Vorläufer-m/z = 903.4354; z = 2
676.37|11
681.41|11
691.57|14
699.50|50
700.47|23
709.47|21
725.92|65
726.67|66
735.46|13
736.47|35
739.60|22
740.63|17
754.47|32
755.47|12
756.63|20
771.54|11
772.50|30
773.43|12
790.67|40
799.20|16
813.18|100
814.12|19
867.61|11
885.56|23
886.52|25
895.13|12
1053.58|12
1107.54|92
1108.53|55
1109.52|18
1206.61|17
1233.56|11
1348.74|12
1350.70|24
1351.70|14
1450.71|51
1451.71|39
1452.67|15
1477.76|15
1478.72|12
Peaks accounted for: y9 (1107.54) | y10 (1206.61) | y12 (1450.71) | y12²⁺ (725.92) | y13²⁺ (790.67) | b6 (699.50) | b12 (1348.74) | b13 (1477.76) | b13²⁺ (739.60) | b14²⁺ (813.18) | b6-H2O (681.41) | b6 isotope (700.47) | y9 isotope (1108.53) | y12 isotope (1451.71) | b13 isotope (1478.72)
Best hit: LIEPFVPHSQAEEFY
Est. probability: 0.99
Theoretical neutral mass: 1804.8672 Da; Mass error: -6.1 ppm; Backbone bonds with an ion: 7 of 14; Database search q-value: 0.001; Protein: ATP-citrate synthase (ACLY, P53396); Location: 106-120; Species: Homo sapiens; Precursor neutral mass: 1804.856 Da; Order taken from the database: P4-F5, P7-E12

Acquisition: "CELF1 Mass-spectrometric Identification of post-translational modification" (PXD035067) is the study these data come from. Sample: Homo sapiens. Recorded for this sample: strain: MCF-10A; material: cells, GFP-CELF1 immunoprecipitate gel band; genotype: overexpression of GFP-tagged wild-type CELF1; extract: chymotrypsin digest. Digestion: chymotrypsin. Which instrument and fragmentation? Orbitrap Fusion Lumos and CID. Fragment m/z values are accurate only to about 0.5.